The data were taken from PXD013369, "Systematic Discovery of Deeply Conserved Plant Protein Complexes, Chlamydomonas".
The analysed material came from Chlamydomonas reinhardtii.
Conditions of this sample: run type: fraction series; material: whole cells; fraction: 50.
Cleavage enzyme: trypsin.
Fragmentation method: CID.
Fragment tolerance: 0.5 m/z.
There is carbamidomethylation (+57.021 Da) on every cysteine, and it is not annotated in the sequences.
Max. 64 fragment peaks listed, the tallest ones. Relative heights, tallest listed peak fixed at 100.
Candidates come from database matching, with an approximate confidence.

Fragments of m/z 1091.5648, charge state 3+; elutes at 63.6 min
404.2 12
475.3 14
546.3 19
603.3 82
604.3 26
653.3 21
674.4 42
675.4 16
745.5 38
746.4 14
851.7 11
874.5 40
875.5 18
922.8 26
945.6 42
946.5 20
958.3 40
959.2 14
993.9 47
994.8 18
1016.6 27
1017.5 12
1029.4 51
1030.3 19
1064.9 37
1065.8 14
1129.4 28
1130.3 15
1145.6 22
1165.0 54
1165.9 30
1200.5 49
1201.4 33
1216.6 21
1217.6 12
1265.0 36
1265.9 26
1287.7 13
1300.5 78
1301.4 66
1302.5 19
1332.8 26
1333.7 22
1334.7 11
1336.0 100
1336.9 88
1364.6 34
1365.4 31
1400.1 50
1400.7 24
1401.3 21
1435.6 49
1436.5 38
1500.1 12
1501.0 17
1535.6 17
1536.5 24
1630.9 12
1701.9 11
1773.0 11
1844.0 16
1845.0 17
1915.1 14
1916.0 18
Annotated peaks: 404.2 [y4] | 475.3 [y5] | 546.3 [y6] | 603.3 [y7] | 674.4 [y8] | 745.5 [y9] | 874.5 [y10] | 945.6 [y11] | 1016.6 [y12] | 1145.6 [y13] | 1216.6 [y14] | 1287.7 [y15] | 653.3 [b8] | 1332.8 [b15] | 1630.9 [b18] | 1701.9 [b19] | 851.7 [b19++] | 1773.0 [b20] | 1844.0 [b21] | 922.8 [b21++] | 1915.1 [b22] | 958.3 [b22++] | 993.9 [b23++] | 1029.4 [b24++] | 1064.9 [b25++] | 1129.4 [b26++] | 1165.0 [b27++] | 1200.5 [b28++] | 1265.0 [b29++] | 1300.5 [b30++] | 1336.0 [b31++] | 1364.6 [b32++] | 1400.1 [b33++] | 1435.6 [b34++] | 1500.1 [b35++ or y34-H2O++] | 1535.6 [b36++ or y35-H2O++] | 604.3 [y7 M+1] | 675.4 [y8 M+1] | 746.4 [y9 M+1] | 875.5 [y10 M+1] | 946.5 [y11 M+1] | 1017.5 [y12 M+1] | 1217.6 [y14 M+1] | 1333.7 [b15 M+1] | 1845.0 [b21 M+1] | 1916.0 [b22 M+1]
Rank 1: AGGAGPELPLDLGALGQLAAAAAAAEAAEAAGAAEAGK, high, 99%
Molecular formula: C140H230N40O50 | Precursor error: +1.3 ppm | Share of listed intensity explained: 73% | Bond coverage: 19 of 37 | Protein: phosphoglucomutase (alpha-D-glucose-1,6-bisphosphate-dependent) (CHLRE_03g144707v5, A0A2K3DV69) | Position in protein: 708-745 | Protein's organism: Chlamydomonas reinhardtii | Neutral mass: 3271.673 Da | Stretches of unproven order: A1-L8, P9-L15, G16-L18, E35-K38